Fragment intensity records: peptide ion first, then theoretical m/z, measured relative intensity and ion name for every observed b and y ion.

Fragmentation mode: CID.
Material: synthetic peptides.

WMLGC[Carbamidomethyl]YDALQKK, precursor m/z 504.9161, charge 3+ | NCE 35
294.197,9(y5 2+) 318.127,10(b2) 351.711,1(y6 2+)
403.266,2(y3) 431.211,3(b3) 433.243,1(y7 2+)
488.233,2(b4) 513.258,2(y8 2+) 516.350,3(y4)
541.769,37(y9 2+) 587.388,4(y5) 598.311,100(y10 2+)
663.831,63(y11 2+) 683.818,5(b11 2+) 702.414,2(y6)

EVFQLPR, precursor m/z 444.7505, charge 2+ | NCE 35
175.119,14(y1) 229.118,11(b2) 257.161,6(y4 2+)
272.172,100(y2) 330.695,57(y5 2+) 376.187,6(b3)
385.256,84(y3) 504.245,5(b4) 513.314,23(y4)
617.329,5(b5) 660.383,31(y5) 714.382,3(b6)

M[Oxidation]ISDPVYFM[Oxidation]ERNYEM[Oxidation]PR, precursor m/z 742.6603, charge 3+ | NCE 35
261.127,5(b2) 348.159,2(b3) 463.186,6(b4)
629.271,2(y9 2+) 659.307,1(b6) 702.805,7(y10 2+)
711.313,5(y5) 784.337,10(y11 2+) 833.871,3(y12 2+)
882.398,54(y13 2+) 939.911,23(y14 2+) 983.427,100(y15 2+)
1039.969,4(y16 2+)

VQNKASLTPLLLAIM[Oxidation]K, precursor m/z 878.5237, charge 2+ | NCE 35
294.148,10(y2) 342.177,5(b3) 407.232,8(y3)
470.272,16(b4) 478.269,19(y4) 508.315,4(y9 2+)
526.809,2(b10 2+) 541.309,29(b5) 583.351,4(b11 2+)
591.353,15(y5) 628.341,12(b6) 639.893,5(b12 2+)
643.891,1(y12 2+) 675.411,10(b13 2+) 704.438,10(y6)
707.939,19(y13 2+) 731.953,4(b14 2+) 741.425,38(b7)
764.960,54(y14 2+) 805.471,8(b15 2+) 817.522,4(y7)
828.990,11(y15 2+) 842.473,55(b8) 914.574,92(y8)
939.526,2(b9) 1015.622,79(y9) 1052.610,7(b10)
1128.706,28(y10) 1165.694,14(b11) 1215.738,100(y11)
1278.778,26(b12) 1286.775,93(y12) 1349.815,16(b13)
1414.870,7(y13) 1462.899,19(b14) 1528.913,9(y14)
1609.935,2(b15)

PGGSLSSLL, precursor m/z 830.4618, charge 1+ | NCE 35
299.135,19(b4) 332.218,7(y3) 412.219,40(b5)
419.250,10(y4) 499.251,67(b6) 532.334,43(y5)
586.283,33(b7) 619.366,5(y6) 699.367,100(b8)

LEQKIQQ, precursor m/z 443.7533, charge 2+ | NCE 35
147.076,9(y1) 243.134,50(b2) 275.135,5(y2)
322.690,4(y5 2+) 370.719,1(b6 2+) 371.193,11(b3)
387.211,8(y6 2+) 388.219,4(y3) 499.287,4(b4)
516.314,12(y4) 612.372,8(b5) 644.373,100(y5)
740.430,27(b6) 773.415,5(y6)

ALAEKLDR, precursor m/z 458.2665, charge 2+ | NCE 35
175.119,14(y1) 185.128,18(b2) 256.166,8(b3)
257.155,3(b5 2+) 266.166,5(y4 2+) 290.146,7(y2)
313.697,1(b6 2+) 330.687,3(y5 2+) 366.206,100(y6 2+)
385.208,7(b4) 403.230,27(y3) 422.748,33(y7 2+)
513.303,2(b5) 531.325,35(y4) 626.387,3(b6)
660.367,24(y5) 731.405,59(y6) 741.414,16(b7)